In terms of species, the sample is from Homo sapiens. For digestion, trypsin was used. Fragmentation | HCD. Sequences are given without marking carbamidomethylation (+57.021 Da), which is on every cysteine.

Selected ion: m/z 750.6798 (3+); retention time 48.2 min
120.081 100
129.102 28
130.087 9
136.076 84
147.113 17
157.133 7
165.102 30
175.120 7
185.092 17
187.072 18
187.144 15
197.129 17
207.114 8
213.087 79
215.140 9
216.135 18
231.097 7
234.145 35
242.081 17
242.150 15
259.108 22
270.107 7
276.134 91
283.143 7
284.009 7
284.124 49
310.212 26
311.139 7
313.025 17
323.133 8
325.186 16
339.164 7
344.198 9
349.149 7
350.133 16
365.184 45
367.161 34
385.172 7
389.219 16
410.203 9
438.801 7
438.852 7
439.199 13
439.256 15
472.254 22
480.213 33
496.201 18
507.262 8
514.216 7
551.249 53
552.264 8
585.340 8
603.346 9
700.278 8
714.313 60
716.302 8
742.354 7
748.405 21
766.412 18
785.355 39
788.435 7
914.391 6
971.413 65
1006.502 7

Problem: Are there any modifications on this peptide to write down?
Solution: No reportable modification.

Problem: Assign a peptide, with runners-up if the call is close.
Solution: FQLTLYPDATEGEAYADMSK
How sure: confident, 99%

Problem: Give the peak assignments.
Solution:
- 147.113: y1
- 234.145: y2
- 365.184: y3
- 480.213: y4
- 551.249: y5
- 714.313: y6
- 785.355: y7
- 914.391: y8
- 971.413: y9
- 276.134: b2
- 389.219: b3
- 603.346: b5
- 766.412: b6
- 129.102: y1-H2O
- 130.087: y1-NH3
- 216.135: y2-H2O
- 349.149: y6-NH3 2+
- 259.108: b2-NH3
- 472.254: b4-H2O
- 585.340: b5-H2O
- 748.405: b6-H2O
- 185.092: int(PD-CO)
- 187.072: int(DA)
- 187.144: int(LT-CO)
- 197.129: int(LT-H2O)
- 213.087: int(PD)
- 215.140: int(LT)
- 231.097: int(TE)
- 242.150: int(QL)
- 284.124: int(PDA)
- 350.133: int(YAD)
- 385.172: int(PDAT)
- 514.216: int(PDATE)
- 120.081: imm(F)
- 136.076: imm(Y)

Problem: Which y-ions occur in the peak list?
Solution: y1, y2, y3, y4, y5, y6, y7, y8 and y9.

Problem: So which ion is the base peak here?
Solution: The identity of the m/z 120.081 peak is imm(F): the immonium ion of phenylalanine.

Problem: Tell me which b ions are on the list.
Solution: b2, b3, b5 and b6.

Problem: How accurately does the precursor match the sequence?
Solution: We calculate m/z 750.6805, so the error is -1.0 ppm.